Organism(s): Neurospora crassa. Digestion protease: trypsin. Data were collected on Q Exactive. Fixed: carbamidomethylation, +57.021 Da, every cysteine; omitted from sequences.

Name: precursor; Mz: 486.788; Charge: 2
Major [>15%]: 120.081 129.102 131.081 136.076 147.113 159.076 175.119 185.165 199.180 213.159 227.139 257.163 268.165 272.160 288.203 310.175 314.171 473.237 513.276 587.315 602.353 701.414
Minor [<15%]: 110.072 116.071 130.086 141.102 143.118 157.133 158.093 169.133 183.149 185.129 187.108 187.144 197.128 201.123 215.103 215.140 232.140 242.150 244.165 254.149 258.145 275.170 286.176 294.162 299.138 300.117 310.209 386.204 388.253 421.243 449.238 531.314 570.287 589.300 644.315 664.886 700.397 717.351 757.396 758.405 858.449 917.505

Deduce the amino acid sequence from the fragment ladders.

The precursor at m/z 486.788, charge 2+, has a neutral mass of 971.561 Da.

From a start of water plus a proton (19.018), the y ions read from the C-terminal end:
y1 147.113: +128.095 = K
y2 275.170: +128.057 = Q
y3 388.253: +113.083 = L/I
y4 531.314: +143.061 = E(+14.02)
y5 602.353: +71.039 = A
y6 701.414: +99.061 = V
Last y -> MH+ (whole peptide): 271.15 = a gap that this step does not resolve

b series (read from the N-terminus; start 1.007, a proton):
b2 159.076: +158.069 = a mass that would fit A + S, or G + T
b3 272.160: +113.084 = L/I

Result: {158.069}LVAE[+14.0157]LQK, incomplete where a mass is shown. I and L are not distinguished.

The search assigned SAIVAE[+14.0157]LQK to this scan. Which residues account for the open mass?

Gap 158.069 -> SA (158.069)
The whole peptide comes to 971.565 Da, against 971.561 measured.

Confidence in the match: 90%
Peak identities: 129.10 y1-H2O; 130.09 y1-NH3; 131.08 a2; 147.11 y1; 159.08 b2; 244.17 a3; 254.15 b3-H2O; 258.15 y2-NH3; 272.16 b3; 275.17 y2; 314.17 VAE[+14.0157] internal; 388.25 y3; 531.31 y4; 602.35 y5; 701.41 y6